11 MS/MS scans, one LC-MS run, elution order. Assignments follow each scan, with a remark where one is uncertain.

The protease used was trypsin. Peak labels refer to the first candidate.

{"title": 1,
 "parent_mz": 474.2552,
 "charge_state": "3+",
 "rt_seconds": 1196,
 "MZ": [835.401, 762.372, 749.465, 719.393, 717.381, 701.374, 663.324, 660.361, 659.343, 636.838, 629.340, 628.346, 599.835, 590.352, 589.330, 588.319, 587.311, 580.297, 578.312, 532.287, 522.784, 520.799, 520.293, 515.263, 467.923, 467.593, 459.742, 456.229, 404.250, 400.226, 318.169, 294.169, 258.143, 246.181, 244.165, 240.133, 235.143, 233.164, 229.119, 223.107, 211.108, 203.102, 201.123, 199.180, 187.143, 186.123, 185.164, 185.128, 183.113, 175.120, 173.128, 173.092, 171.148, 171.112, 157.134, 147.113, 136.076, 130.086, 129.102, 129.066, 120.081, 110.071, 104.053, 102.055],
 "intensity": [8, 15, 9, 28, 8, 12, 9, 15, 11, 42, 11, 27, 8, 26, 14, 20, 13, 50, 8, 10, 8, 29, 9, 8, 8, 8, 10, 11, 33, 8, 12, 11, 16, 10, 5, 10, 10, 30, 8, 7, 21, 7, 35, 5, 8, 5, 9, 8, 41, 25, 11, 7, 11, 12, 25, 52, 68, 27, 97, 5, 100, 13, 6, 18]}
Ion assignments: 102.055 (imm. E); 104.053 (imm. M); 120.081 (imm. F); 129.102 (y1-H2O); 130.086 (y1-NH3); 147.113 (y1); 233.164 (a2); 258.143 (y2-H2O); 404.250 (y3); 515.263 (b4-NH3); 522.784 (y9++); 532.287 (b4); 580.297 (y10++); 589.330 (y5); 636.838 (y11++); 660.361 (y6); 663.324 (b5)
Candidate: FLDRMPAGQKEK as its M+1 isotope (confidence 0.99)
Bonds covered: 9 of 11
Measured neutral mass: 1419.744 Da (M+1 peak)

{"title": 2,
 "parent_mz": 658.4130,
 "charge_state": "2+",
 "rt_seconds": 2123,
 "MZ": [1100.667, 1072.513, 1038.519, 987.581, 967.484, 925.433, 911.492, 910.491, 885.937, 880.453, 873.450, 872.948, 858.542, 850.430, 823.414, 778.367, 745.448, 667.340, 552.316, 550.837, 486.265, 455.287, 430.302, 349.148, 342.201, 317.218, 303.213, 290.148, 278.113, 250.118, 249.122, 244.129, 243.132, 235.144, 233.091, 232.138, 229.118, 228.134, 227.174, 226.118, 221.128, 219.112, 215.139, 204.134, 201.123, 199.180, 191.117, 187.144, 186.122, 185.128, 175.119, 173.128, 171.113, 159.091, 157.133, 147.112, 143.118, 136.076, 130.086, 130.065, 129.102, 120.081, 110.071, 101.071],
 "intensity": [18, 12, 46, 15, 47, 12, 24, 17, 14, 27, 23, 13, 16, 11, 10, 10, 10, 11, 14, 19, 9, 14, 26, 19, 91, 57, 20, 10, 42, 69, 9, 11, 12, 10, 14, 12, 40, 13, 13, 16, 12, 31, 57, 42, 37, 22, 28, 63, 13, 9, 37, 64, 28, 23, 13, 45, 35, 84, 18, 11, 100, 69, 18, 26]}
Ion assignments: 101.071 (imm. Q); 129.102 (y1-H2O); 130.086 (y1-NH3); 147.112 (y1); 187.144 (a2); 215.139 (b2); 550.837 (y9++); 858.542 (y7); 987.581 (y8); 1100.667 (y9)
Candidate: TLLELQTIQKK as its M+1 isotope (confidence 0.70)
Measured neutral mass: 1314.811 Da (M+1 peak)

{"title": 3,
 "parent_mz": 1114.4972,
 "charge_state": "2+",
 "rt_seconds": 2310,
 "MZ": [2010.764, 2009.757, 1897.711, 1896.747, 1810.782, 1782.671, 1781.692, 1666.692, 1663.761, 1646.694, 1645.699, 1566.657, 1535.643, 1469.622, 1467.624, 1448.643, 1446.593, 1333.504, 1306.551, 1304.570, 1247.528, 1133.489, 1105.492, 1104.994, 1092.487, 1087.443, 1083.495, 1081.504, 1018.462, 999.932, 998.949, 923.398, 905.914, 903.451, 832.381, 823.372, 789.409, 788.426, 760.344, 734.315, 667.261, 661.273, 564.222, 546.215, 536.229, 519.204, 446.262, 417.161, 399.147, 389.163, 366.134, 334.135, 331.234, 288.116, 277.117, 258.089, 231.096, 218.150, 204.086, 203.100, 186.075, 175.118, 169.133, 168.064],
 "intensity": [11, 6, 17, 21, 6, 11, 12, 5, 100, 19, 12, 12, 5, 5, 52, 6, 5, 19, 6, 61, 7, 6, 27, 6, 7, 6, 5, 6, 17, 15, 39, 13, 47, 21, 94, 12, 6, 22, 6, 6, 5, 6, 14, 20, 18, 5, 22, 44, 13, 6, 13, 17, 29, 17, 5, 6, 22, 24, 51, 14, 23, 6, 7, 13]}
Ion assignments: 203.100 (a2); 218.150 (y2); 231.096 (b2); 277.117 (EF internal); 288.116 (b3); 331.234 (y3); 389.163 (a4); 399.147 (b4-H2O); 417.161 (b4); 446.262 (y4); 536.229 (a5); 546.215 (b5-H2O); 564.222 (b5); 661.273 (b6); 734.315 (y13++); 760.344 (b7); 788.426 (y7); 823.372 (y15-H2O++); 832.381 (y15++); 903.451 (y8); 905.914 (y16++); 923.398 (b8); 998.949 (y18++); 1018.462 (y9); 1104.994 (precursor-H2O++); 1105.492 (precursor-NH3++); 1133.489 (y10); 1247.528 (y11); 1304.570 (y12); 1467.624 (y13); 1663.761 (y15); 1666.692 (b15); 1781.692 (b16); 1896.747 (b17)
Candidate: TEGEFPVYGNDDDRADDIAK as its M+1 isotope (confidence 0.99)
Bonds covered: 16 of 19
Measured neutral mass: 2226.980 Da (M+1 peak)

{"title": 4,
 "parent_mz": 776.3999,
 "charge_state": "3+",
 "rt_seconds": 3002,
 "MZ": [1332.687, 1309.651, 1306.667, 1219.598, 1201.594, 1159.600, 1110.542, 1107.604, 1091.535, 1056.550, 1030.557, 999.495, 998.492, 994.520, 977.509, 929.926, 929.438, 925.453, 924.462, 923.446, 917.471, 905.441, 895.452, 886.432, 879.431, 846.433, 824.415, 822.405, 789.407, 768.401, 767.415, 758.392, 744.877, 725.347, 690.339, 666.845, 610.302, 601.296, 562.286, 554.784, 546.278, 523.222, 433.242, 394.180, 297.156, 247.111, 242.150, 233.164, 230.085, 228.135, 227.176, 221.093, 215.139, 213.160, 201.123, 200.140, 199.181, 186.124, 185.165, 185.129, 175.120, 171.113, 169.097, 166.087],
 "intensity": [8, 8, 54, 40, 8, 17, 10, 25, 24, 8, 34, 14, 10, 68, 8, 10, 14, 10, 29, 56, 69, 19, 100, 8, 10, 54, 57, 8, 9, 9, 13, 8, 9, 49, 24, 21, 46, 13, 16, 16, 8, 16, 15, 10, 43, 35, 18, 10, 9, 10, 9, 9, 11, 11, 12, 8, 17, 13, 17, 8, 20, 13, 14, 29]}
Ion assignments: 169.097 (PA internal); 171.113 (GL internal); 185.165 (IV-CO internal); 200.140 (y2-H2O); 201.123 (y2-NH3); 213.160 (IV internal); 221.093 (b2); 228.135 (GLG internal); 242.150 (QI internal); 297.156 (PAQ internal); 433.242 (y4); 546.278 (b11++); 562.286 (y5); 601.296 (b12-H2O++); 610.302 (b12++); 666.845 (b13++); 725.347 (y6); 822.405 (b8); 824.415 (y7); 895.452 (y8); 905.441 (b9-H2O); 923.446 (b9); 994.520 (y9); 1091.535 (b11); 1107.604 (y10); 1201.594 (b12-H2O); 1219.598 (b12); 1332.687 (b13)
Candidate: YGLGSKDTTPAQIVAVYENTAK as its M+1 isotope (confidence 0.99)
Bonds covered: 11 of 21
Measured neutral mass: 2326.178 Da (M+1 peak)

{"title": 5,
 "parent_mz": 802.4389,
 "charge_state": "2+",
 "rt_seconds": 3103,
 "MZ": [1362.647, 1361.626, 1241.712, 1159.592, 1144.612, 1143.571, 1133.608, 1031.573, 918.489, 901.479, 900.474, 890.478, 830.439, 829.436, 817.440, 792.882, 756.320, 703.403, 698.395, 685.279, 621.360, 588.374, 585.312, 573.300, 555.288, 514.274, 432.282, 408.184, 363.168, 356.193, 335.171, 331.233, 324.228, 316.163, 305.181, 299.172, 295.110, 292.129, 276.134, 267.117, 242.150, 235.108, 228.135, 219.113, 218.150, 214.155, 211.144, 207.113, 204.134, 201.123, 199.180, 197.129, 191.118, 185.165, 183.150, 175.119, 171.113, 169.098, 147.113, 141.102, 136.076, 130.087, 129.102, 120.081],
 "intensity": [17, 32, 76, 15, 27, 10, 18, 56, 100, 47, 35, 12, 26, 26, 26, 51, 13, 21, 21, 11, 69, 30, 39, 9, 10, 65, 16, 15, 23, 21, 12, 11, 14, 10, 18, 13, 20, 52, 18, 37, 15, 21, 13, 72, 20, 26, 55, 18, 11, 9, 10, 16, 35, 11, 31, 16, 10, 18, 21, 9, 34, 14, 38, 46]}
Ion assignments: -
Candidate: unidentified
Measured neutral mass: 1602.863 Da

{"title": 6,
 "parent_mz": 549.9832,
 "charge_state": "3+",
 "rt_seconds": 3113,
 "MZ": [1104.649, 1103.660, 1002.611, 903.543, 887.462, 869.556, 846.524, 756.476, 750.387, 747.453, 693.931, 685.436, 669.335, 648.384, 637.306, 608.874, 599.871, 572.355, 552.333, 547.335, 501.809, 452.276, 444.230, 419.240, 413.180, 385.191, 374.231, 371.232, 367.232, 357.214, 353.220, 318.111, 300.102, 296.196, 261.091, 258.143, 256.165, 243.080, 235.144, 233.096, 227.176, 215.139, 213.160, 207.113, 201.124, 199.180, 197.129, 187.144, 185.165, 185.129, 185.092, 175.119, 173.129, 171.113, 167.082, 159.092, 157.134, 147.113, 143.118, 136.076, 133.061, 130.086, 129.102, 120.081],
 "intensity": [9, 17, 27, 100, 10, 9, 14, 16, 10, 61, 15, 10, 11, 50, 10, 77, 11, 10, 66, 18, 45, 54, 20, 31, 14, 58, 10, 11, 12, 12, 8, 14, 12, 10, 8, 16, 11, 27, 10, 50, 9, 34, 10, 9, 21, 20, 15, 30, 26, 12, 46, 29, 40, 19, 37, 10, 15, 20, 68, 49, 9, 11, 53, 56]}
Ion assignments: 120.081 (imm. F); 143.118 (GI-CO internal); 171.113 (GI internal); 173.129 (TV-CO internal); 175.119 (y1); 187.144 (LT-CO internal); 197.129 (LT-H2O internal); 199.180 (IL-CO internal); 201.124 (TV internal); 215.139 (LT internal); 227.176 (IL internal); 233.096 (a2); 243.080 (b2-H2O); 256.165 (VGV internal); 258.143 (TVG internal); 261.091 (b2); 300.102 (b3-H2O); 318.111 (b3); 357.214 (TVGV internal); 371.232 (LTVG internal); 374.231 (y6++); 419.240 (y3); 452.276 (y8++); 501.809 (y9++); 547.335 (y4); 552.333 (y10++); 599.871 (y11-H2O++); 608.874 (y11++); 648.384 (y5); 693.931 (y13++); 747.453 (y6); 846.524 (y7); 903.543 (y8); 1002.611 (y9); 1103.660 (y10)
Candidate: EMGILTVGVVTKPFR as its M+1 isotope (confidence 0.99)
Bonds covered: 12 of 14
Measured neutral mass: 1646.928 Da (M+1 peak)

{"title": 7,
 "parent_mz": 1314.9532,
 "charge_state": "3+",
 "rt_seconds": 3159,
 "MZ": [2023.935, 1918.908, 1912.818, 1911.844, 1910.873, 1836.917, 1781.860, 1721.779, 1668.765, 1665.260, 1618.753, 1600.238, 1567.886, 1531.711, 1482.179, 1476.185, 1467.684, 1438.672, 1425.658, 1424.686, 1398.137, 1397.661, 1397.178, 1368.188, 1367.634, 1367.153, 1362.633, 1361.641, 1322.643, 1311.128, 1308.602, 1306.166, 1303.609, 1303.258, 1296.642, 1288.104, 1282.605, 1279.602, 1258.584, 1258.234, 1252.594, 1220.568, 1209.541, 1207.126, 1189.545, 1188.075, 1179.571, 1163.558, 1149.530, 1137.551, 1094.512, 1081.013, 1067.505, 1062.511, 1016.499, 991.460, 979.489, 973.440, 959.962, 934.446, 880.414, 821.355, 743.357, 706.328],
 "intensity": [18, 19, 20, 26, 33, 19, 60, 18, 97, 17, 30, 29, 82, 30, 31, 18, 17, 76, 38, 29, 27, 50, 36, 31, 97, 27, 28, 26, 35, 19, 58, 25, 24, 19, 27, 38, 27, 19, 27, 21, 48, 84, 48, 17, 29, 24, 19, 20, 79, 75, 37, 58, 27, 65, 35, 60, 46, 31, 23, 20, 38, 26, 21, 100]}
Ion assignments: 706.328 (y6); 743.357 (b7); 821.355 (y7); 880.414 (b8); 934.446 (y8); 959.962 (y18++); 973.440 (y9-H2O); 979.489 (b9); 991.460 (y9); 1016.499 (y19++); 1062.511 (y10); 1081.013 (b19++); 1094.512 (b10); 1137.551 (b20++); 1149.530 (y11); 1179.571 (b21-NH3++); 1188.075 (b21++); 1189.545 (y22++); 1209.541 (b11); 1220.568 (y12); 1252.594 (b22++); 1279.602 (b23-NH3++); 1288.104 (b23++); 1308.602 (precursor-H2O+++); 1322.643 (b12); 1361.641 (b24++); 1367.153 (y25++); 1367.634 (y13); 1397.178 (b25++); 1424.686 (y26++); 1438.672 (y14); 1467.684 (b27-NH3++); 1476.185 (b27++); 1482.179 (y27++); 1531.711 (y28++); 1600.238 (y29++); 1618.753 (b30++); 1668.765 (y16); 1721.779 (y31++); 1781.860 (y17); 1910.873 (b17); 1918.908 (y18); 2023.935 (b18)
Candidate: VATDINEHVDDINKAC[Carbamidomethyl]DLHLTEAFASAGLDSGSNWR as its M+1 isotope (confidence 0.99)
Bonds covered: 22 of 35
Measured neutral mass: 3941.838 Da (M+1 peak)

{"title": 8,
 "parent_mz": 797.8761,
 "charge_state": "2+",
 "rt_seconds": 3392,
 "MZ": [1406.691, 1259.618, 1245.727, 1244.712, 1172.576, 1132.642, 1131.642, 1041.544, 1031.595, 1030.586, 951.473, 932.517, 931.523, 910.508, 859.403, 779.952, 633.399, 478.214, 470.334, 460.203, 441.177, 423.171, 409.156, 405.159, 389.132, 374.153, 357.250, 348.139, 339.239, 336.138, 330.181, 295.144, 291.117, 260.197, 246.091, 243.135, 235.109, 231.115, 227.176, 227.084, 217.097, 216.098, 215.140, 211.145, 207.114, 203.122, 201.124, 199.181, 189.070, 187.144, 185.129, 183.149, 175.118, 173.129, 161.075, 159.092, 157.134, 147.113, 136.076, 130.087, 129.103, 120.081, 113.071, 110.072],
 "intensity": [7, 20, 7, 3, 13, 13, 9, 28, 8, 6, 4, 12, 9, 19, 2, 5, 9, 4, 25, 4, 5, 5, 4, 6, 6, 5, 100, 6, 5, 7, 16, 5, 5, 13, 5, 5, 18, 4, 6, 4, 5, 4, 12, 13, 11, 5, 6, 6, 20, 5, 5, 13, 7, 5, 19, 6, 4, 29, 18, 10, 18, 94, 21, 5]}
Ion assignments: -
Candidate: unknown
Measured neutral mass: 1593.738 Da

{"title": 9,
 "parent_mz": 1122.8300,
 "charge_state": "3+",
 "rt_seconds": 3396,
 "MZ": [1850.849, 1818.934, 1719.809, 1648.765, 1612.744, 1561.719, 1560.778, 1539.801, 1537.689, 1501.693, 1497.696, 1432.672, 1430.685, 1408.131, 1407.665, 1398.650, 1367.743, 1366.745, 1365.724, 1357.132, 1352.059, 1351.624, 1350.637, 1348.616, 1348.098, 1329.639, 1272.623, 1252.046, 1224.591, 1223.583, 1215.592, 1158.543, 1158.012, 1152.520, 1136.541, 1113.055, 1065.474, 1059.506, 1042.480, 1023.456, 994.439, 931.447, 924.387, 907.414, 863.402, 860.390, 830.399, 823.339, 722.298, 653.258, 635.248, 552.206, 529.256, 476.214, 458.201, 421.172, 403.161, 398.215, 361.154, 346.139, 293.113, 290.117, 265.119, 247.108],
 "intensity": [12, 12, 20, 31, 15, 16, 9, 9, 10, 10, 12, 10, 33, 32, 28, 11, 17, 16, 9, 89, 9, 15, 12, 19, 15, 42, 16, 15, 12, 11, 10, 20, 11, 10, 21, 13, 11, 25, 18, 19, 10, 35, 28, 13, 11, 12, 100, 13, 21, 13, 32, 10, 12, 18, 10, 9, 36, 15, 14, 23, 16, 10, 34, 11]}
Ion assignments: 265.119 (a2); 290.117 (GMT internal); 293.113 (b2); 346.139 (b3-H2O); 361.154 (AGMT internal); 398.215 (y4); 403.161 (b4-H2O); 421.172 (b4); 529.256 (y5); 552.206 (b5); 635.248 (b6-H2O); 653.258 (b6); 830.399 (y8); 860.390 (y18++); 863.402 (b8); 931.447 (y9); 1042.480 (y10-NH3); 1059.506 (y10); 1152.520 (b11); 1158.012 (y23++); 1215.592 (y12); 1252.046 (y25++); 1272.623 (y13); 1329.639 (y14); 1348.098 (y27-H2O++); 1348.616 (y27-NH3++); 1357.132 (y27++); 1398.650 (y28-H2O++); 1407.665 (y28++); 1430.685 (y15); 1501.693 (y30++); 1561.719 (y16); 1648.765 (y17); 1719.809 (y18); 1850.849 (y19)
Candidate: EYAGMTPLGMTFSEMASMTGGGVQTPGFMGHGK as its M+1 isotope (confidence 0.99)
Bonds covered: 21 of 32
Measured neutral mass: 3365.468 Da (M+1 peak)

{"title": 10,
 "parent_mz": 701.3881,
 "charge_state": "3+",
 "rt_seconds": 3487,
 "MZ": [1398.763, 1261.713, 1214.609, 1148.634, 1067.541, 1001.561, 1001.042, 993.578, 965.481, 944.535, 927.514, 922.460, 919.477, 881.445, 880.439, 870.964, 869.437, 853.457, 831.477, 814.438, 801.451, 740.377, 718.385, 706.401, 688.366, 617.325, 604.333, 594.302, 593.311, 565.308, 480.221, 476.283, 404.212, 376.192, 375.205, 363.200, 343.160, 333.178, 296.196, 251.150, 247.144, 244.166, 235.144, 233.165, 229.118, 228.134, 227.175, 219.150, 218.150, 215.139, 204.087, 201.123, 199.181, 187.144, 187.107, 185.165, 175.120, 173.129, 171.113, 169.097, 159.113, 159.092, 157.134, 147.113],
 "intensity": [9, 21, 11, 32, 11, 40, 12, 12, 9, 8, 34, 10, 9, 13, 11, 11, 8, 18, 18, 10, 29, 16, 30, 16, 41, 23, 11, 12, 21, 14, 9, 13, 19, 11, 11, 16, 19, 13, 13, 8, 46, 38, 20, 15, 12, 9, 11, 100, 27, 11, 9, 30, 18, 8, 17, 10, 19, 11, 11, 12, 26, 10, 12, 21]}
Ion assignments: 147.113 (y1); 171.113 (VA internal); 199.181 (LL-CO internal); 201.123 (y2-NH3); 218.150 (y2); 219.150 (a2); 227.175 (LL internal); 228.134 (NL internal); 229.118 (ID internal); 247.144 (b2); 251.150 (LH internal); 333.178 (y3); 343.160 (IDN internal); 404.212 (y4); 480.221 (DNLH internal); 617.325 (y6); 688.366 (y7); 801.451 (y8); 870.964 (y16++); 927.514 (y17++); 1001.042 (y18++); 1001.561 (y10); 1148.634 (y11); 1261.713 (y12); 1398.763 (y13)
Candidate: VFIDNLHLFSLLANVADAK as its M+2 isotope (confidence 0.99)
Bonds covered: 14 of 18
Measured neutral mass: 2101.142 Da (M+2 peak)

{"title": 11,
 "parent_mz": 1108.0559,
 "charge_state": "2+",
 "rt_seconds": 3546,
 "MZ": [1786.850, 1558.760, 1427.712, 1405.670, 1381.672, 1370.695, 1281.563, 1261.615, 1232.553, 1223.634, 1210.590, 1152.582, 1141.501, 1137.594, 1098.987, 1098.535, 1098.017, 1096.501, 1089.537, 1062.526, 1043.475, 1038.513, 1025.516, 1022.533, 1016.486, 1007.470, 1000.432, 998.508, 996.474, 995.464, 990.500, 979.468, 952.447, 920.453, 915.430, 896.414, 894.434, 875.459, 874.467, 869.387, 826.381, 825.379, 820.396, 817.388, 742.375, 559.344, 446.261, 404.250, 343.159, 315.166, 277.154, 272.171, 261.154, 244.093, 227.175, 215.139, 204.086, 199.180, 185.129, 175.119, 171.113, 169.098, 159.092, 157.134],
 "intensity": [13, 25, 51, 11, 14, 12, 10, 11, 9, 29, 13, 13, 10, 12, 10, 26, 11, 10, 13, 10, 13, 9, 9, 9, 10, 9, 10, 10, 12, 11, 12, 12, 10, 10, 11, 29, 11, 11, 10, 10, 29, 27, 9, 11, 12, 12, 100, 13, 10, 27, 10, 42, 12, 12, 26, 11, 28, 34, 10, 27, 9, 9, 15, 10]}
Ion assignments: 199.180 (a2); 227.175 (b2); 315.166 (ISGG internal); 446.261 (y4); 559.344 (y5); 826.381 (b9-H2O); 1062.526 (b11); 1098.535 (precursor-H2O++); 1152.582 (y10); 1223.634 (y11); 1370.695 (y12); 1427.712 (y13); 1558.760 (y14); 1786.850 (y16)
Candidate: IISGGPMMGFAMFSLDIPTTK as its M+1 isotope (confidence 0.90)
Bonds covered: 9 of 20
Measured neutral mass: 2214.097 Da (M+1 peak)